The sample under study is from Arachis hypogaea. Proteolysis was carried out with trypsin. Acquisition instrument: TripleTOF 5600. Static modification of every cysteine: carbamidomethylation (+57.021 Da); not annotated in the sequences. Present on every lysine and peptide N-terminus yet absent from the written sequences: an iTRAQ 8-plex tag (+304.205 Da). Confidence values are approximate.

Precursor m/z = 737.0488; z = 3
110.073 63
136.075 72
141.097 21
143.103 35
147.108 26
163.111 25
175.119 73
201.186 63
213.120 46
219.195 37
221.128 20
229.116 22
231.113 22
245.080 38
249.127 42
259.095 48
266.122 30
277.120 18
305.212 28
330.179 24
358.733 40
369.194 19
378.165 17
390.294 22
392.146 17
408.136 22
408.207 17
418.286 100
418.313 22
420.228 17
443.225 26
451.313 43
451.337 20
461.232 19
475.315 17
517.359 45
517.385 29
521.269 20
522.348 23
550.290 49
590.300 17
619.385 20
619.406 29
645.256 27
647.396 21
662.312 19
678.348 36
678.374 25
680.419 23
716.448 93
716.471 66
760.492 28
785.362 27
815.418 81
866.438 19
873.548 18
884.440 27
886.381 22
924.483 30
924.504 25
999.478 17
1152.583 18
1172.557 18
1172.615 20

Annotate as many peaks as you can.
* 175.12 = y1 +R
* 550.29 = y4 +FLD
* 678.35 = y5 +Q
* 815.42 = y6 +H
* 408.21 = y6(2+)
* 1172.56 = y9 +DEI
* 418.29 = b1 +I
* 517.36 = b2 +V
* 680.42 = b3 +Y
* 924.50 = b5 +ED
* 1152.58 = b7 +LD
* 390.29 = a1
* 408.14 = int. YED
* 110.07 = immonium H
* 136.08 = immonium Y
* 305.21 = whole tag

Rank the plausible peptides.
IVYEDLDEIHQFLDR
Estimated confidence: very high, 99%

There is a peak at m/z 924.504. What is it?
The ion at m/z 924.504 is b5, corresponding to the first 5 residues (IVYED), charge 1+.